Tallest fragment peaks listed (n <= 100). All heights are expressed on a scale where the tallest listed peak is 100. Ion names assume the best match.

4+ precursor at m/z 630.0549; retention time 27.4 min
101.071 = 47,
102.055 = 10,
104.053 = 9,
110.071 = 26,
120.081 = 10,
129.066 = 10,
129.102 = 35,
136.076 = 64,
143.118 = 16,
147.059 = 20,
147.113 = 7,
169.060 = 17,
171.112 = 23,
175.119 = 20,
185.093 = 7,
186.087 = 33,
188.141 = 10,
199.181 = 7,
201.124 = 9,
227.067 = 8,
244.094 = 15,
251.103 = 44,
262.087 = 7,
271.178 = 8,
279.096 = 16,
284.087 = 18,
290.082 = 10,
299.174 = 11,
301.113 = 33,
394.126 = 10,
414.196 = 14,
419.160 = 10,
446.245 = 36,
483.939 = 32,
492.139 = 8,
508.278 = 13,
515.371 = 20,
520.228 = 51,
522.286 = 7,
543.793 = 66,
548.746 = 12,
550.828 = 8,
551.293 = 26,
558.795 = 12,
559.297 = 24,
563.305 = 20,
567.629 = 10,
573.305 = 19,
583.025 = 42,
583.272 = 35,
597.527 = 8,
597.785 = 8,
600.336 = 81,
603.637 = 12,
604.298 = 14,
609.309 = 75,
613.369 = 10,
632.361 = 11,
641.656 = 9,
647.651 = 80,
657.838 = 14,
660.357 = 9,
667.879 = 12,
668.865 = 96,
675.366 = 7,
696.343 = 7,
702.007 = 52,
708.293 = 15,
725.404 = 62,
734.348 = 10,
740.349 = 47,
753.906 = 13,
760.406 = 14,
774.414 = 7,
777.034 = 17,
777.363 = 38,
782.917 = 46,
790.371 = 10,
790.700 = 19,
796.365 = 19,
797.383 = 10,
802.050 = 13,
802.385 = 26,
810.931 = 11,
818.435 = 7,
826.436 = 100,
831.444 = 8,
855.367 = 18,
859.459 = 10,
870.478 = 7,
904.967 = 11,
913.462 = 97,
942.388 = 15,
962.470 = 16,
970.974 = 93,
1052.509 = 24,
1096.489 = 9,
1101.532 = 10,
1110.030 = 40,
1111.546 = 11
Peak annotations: 175.119 y1 +R, 559.297 y4 +PTW, 508.278 y8^2, 543.793 y9^2 +A, 600.336 y10^2 +L, 668.865 y11^2 +H, 446.245 y11^3, 725.404 y12^2 +I, 483.939 y12^3, 782.917 y13^2 +D, 522.286 y13^3, 826.436 y14^2 +S, 551.293 y14^3, 913.462 y15^2 +C[Propionamide], 609.309 y15^3, 970.974 y16^2 +D, 647.651 y16^3, 1052.509 y17^2 +Y, 702.007 y17^3, 1110.030 y18^2 +D, 740.349 y18^3, 802.050 y20^3 +GQ, 171.112 b2 +LG, 299.174 b3 +Q, 414.196 b4 +D, 660.357 y11-NH3^2, 774.414 y13-NH3^2, 962.470 y16-NH3^2, 143.118 a2, 271.178 a3, 186.087 internal GQ, 244.094 internal QD, 251.103 internal DY-CO, 262.087 internal C[Propionamide]S, 279.096 internal DY, 290.082 internal DC[Propionamide], 301.113 internal GQD, 394.126 internal DYD, 492.139 internal DC[Propionamide]SD, 101.071 imm. Q, 110.071 imm. H, 136.076 imm. Y, 802.385 y20^3 iso1
Peptide call: LGQDYDC[Propionamide]SDIHLAVNSRPTWR
Posterior probability: 90%
Mods: propionamide on C7
Formula: C108H165N33O35S
Calculated monoisotopic mass: 2516.1867 Da
Mass error: +1.5 ppm
Intensity explained: 66%
Backbone bonds with an ion: 15 of 20
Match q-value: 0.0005
Protein match: Twitching motility protein (Amuc_0165, B2ULW5)
Organism: Akkermansia muciniphila
Neutral mass: 2516.190 Da
Residues the ladder does not order: V14-R17, P18-W20

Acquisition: The sample originates from Akkermansia muciniphila ATCC BAA-835. Conditions of this sample: strain: MucT (ATCC BAA-835); material: cells; medium: basal medium; treatment: vehicle control; time: 21 h. The proteins underwent trypsin digestion. Recorded with HCD fragmentation (instrument: Orbitrap Exploris 480).